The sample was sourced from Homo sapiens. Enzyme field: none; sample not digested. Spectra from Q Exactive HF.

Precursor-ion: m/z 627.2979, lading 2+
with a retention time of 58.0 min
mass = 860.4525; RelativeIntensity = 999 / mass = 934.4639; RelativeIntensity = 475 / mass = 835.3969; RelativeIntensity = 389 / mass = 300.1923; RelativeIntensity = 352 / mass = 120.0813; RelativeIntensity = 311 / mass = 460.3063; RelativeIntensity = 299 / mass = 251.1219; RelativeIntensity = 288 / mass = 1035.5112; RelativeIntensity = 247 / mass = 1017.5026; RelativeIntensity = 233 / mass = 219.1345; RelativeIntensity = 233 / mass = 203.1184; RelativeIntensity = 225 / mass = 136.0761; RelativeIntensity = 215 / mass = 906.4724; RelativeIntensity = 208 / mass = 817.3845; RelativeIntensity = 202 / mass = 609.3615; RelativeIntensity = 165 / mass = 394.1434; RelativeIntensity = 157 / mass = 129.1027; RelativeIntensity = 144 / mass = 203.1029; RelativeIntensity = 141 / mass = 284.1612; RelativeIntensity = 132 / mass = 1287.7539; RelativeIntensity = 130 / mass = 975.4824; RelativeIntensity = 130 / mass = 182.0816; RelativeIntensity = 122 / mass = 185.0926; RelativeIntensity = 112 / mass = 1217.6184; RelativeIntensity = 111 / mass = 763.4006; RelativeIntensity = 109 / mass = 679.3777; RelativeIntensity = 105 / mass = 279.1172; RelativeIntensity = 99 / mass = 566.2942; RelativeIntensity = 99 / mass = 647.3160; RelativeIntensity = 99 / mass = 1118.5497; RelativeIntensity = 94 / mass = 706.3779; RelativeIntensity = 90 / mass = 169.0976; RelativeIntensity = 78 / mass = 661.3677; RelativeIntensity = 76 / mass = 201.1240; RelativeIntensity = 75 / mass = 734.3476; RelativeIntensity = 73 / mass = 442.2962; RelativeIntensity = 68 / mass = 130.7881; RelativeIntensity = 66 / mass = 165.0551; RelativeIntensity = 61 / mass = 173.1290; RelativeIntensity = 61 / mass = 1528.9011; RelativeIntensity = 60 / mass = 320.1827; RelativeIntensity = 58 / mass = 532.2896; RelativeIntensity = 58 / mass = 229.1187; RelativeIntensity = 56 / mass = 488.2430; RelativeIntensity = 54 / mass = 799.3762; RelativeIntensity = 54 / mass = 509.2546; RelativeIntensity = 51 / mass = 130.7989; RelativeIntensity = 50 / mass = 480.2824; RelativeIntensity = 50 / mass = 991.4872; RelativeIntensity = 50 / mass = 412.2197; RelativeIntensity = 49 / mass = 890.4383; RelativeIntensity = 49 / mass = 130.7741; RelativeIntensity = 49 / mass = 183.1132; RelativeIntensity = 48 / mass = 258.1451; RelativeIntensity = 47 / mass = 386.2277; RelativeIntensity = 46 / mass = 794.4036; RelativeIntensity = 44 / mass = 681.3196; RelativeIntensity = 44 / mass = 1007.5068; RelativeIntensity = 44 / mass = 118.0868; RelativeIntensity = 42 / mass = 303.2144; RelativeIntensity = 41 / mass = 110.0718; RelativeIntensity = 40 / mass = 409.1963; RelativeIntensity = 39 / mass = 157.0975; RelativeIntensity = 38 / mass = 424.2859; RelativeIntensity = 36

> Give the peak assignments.
120.0813: F immonium | 136.0761: Y immonium | 182.0816: y1 | 251.1219: a2 | 279.1172: b2 | 394.1434: b3 | 412.2197: PEGK internal | 480.2824: y4 | 488.2430: y9^2+ | 566.2942: PGPEGK internal | 706.3779: y6 | 763.4006: y7 | 860.4525: y8 | 975.4824: y9

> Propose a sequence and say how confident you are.
FMDPGPEGKLY
Confidence: 99%

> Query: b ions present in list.
b2 and b3.